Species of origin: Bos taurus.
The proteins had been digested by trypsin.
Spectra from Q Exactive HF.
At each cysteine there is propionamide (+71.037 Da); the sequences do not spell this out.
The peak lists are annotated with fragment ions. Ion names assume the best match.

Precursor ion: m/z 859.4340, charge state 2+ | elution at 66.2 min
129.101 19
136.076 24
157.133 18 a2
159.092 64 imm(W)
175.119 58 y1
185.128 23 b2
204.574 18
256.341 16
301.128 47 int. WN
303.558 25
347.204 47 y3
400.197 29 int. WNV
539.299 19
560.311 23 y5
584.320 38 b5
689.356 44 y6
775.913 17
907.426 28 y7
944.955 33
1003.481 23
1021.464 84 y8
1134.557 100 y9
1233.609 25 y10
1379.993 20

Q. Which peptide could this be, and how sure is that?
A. AIWNVINW(diox)ENVTAR, 0.90

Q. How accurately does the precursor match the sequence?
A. Error -2.9 ppm vs. calculated m/z 859.4365.